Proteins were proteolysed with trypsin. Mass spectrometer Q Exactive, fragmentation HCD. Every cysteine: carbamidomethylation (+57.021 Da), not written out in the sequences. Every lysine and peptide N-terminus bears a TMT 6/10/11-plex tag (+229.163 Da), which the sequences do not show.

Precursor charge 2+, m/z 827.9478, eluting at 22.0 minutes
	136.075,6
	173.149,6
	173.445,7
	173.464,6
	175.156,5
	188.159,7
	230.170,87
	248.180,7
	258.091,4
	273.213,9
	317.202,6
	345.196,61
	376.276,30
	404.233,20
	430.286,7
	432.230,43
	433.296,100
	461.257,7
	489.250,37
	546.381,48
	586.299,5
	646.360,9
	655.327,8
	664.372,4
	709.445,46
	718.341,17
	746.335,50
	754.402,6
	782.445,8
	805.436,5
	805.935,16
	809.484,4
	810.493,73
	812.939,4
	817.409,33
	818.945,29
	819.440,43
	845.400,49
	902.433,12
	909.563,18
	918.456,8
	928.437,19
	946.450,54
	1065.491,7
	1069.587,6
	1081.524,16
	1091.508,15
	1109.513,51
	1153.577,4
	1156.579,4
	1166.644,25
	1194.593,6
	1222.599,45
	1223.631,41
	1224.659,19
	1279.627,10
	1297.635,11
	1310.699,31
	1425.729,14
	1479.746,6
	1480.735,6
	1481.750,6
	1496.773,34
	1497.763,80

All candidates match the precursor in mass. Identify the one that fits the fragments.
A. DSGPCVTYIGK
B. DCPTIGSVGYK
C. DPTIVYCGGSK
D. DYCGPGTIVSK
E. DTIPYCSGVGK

Choose A, DSGPCVTYIGK. b and y ions that find a matching peak: 19 for A, 4 for B, 4 for C, 4 for D and 7 for E.

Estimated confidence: 99%
Peak annotations:
  376.276 y1
  433.296 y2
  546.381 y3
  709.445 y4
  810.493 y5
  909.563 y6
  1069.587 y7
  1166.644 y8
  1310.699 y10
  345.196 b1
  432.230 b2
  489.250 b3
  586.299 b4
  746.335 b5
  845.400 b6
  946.450 b7
  1109.513 b8
  1222.599 b9
  1279.627 b10
  928.437 b7-H2O
  1091.508 b8-H2O
  317.202 a1
  404.233 a2
  461.257 a3
  718.341 a5
  817.409 a6
  918.456 a7
  1081.524 a8
  818.945 parent-H2O²⁺
  819.440 parent-NH3²⁺
  258.091 PC internal
  136.075 immonium Y
  230.170 whole tag